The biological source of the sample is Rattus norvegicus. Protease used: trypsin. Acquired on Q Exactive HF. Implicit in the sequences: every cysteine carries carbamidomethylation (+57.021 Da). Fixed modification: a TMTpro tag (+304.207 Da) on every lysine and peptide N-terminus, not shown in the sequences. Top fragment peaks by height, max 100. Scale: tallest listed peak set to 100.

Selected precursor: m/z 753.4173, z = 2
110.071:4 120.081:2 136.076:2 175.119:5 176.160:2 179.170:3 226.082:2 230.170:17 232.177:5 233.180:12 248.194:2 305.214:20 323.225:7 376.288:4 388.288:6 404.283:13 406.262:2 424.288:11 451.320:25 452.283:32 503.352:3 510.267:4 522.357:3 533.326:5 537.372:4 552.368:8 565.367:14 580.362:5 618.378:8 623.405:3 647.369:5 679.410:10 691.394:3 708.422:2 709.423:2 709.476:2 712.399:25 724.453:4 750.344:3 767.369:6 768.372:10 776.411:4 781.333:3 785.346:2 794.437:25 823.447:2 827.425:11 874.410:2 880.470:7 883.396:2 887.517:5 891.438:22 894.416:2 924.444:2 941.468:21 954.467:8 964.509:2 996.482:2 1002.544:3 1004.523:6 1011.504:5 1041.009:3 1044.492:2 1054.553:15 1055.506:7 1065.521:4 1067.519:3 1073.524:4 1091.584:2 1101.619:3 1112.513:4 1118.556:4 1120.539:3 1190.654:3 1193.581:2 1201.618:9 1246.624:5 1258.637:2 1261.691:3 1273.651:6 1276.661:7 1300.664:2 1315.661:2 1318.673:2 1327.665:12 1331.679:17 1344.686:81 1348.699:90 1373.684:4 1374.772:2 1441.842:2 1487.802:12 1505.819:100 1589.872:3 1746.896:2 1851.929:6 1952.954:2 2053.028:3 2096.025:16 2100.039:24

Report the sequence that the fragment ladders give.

Converting the precursor at m/z 753.4173 (2+) to neutral mass gives 1504.820 Da.

The y ions, taken from the C-terminus, build up from water plus a proton (19.018):
y1 451.320: +432.302 = K(+304.21)
y2 552.368: +101.048 = T
y3 712.399: +160.031 = C(+57.02)
y4 827.425: +115.026 = D
y5 941.468: +114.043 = N
y6 1054.553: +113.085 = L/I
Last y -> MH+ (whole peptide): 451.27 = F with the terminal +304.21

In the b series, reading runs from the N-terminus and begins at a proton (1.007):
b1 452.283: +451.276 = F with the terminal +304.21
b2 565.367: +113.084 = L/I
b3 679.410: +114.043 = N
b4 794.437: +115.027 = D
b5 954.467: +160.030 = C(+57.02)
b6 1055.506: +101.039 = T
Interval from the last b ion to the full peptide (MH+ less H2O): 432.31 = K(+304.21)

FINDCTK is the matched peptide, and its calculated mass is 1504.820 Da. The masses do not tell L from I, so that choice is not read from the ladders.

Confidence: firm
What each peak is:
Imm-F 120.081
tag ion 305.214
a1 424.288
y1 451.320
b1 452.283
a2 537.372
y2 552.368
b2 565.367
b3 679.410
y3 712.399
b4 794.437
y4 827.425
y5-17 924.444
y5 941.468
b5 954.467
y6 1054.553
b6 1055.506
precursor 1505.819